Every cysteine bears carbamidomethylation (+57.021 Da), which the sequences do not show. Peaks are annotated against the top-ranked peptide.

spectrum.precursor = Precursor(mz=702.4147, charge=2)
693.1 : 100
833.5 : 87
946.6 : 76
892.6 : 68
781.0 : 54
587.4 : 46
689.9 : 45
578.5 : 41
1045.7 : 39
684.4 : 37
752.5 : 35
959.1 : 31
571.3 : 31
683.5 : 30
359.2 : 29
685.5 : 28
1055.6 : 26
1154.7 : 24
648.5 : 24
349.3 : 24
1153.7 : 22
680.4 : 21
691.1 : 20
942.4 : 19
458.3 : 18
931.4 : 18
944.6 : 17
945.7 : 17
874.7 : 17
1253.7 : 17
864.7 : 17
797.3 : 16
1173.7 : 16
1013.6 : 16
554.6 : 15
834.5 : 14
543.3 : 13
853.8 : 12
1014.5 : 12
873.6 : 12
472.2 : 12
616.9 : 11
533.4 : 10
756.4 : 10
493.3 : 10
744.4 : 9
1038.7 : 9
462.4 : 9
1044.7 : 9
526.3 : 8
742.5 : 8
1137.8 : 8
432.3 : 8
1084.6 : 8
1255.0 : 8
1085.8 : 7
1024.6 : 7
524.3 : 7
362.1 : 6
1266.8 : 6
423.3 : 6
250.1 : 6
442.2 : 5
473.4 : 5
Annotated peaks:
  250.1 y2
  349.3 y3
  462.4 y4
  533.4 y5
  648.5 y6
  833.5 y8
  946.6 y9
  1045.7 y10
  1173.7 y11
  587.4 y11++
  359.2 b3
  458.3 b4
  571.3 b5
  756.4 b7
  942.4 b9
  1055.6 b10
  1154.7 b11
  1253.7 b12
  543.3 a5
  693.1 precursor-H2O++
  834.5 y8 isotope
Ranked matches:
1. VMQVLNADAIVVK[Label:2H(4)] (confidence 99%)
Elemental formula: C62H106[2H]4N16O18S; Theoretical neutral mass: 1402.8156 Da; Explained intensity: 46%; Backbone bonds with an ion: 10 of 12; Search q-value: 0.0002; Source protein: Staphylococcal nuclease domain-containing protein 1 (SND1, Q7KZF4); Residues: 347-359; Organism: Homo sapiens; Stretches of unproven order: V1-M2, N6-A7

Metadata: The sample was obtained from Homo sapiens. The sample: strain: Flp-In T-REx 293; material: cells; time: 3 h induction. Digestion protease: trypsin. Spectra from LTQ Orbitrap Elite. Expect fragment mass errors of up to 0.5 m/z.